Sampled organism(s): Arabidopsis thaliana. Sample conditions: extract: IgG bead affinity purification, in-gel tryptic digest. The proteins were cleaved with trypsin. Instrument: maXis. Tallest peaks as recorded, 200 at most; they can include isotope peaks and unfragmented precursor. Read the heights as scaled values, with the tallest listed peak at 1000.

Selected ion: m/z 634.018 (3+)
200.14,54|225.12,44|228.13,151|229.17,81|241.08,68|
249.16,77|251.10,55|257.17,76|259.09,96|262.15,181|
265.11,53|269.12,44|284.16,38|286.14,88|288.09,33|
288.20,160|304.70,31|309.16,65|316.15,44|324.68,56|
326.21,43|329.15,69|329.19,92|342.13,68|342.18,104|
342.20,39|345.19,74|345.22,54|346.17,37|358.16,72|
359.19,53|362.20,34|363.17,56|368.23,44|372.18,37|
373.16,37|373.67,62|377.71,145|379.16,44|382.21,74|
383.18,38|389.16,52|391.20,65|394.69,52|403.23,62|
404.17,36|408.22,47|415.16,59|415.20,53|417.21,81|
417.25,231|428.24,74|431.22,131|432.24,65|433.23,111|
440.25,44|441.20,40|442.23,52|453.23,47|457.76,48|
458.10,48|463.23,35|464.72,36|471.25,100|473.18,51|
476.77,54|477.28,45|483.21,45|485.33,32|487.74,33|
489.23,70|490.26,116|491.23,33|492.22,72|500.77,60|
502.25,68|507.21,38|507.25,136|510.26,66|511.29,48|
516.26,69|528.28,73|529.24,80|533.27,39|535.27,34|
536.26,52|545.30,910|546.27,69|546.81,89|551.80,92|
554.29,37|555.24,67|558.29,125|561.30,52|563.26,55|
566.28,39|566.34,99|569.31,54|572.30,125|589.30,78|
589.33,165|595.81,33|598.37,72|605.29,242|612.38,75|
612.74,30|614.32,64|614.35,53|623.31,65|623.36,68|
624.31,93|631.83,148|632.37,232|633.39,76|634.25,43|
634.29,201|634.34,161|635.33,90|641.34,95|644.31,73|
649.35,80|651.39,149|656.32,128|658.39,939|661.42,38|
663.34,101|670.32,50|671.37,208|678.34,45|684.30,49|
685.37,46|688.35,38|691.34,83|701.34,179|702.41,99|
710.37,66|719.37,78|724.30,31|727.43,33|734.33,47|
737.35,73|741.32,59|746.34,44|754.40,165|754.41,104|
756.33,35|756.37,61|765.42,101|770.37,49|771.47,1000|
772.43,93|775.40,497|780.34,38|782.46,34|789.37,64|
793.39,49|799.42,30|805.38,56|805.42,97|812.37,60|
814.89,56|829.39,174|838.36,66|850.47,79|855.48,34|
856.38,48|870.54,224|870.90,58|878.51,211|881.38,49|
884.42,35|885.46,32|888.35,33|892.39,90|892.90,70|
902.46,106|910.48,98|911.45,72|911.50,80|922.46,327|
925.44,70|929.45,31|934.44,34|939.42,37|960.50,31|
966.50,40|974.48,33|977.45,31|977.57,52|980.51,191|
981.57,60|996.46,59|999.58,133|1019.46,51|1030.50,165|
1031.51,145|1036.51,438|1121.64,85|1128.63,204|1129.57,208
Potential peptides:
  SIKDNITEEVLLQEIR, 0.99
Modifications: none; Formula: C82H142N22O29; Theoretical neutral mass: 1899.0313 Da; Cleavages seen: 11 of 15; Measured neutral mass: 1899.032 Da; Residues whose order the peaks leave open: S1-I2, K3-N5, I15-R16
Assignments: 288.20 [y2] | 417.25 [y3] | 545.30 [y4] | 658.39 [y5] | 771.47 [y6] | 870.54 [y7] | 999.58 [y8] | 1128.63 [y9] | 850.47 [y14++] | 558.29 [b5] | 671.37 [b6] | 772.43 [b7] | 1030.50 [b9] | 1129.57 [b10] | 528.28 [y4-NH3] | 981.57 [y8-H2O] | 754.41 [b7-H2O] | 377.71 [b7-H2O++] | 442.23 [b8-H2O++] | 507.25 [b9-NH3++] | 342.20 [internal-EVL] | 358.16 [internal-EEV] | 471.25 [internal-IKDN] | 1031.51 [b9 M+1]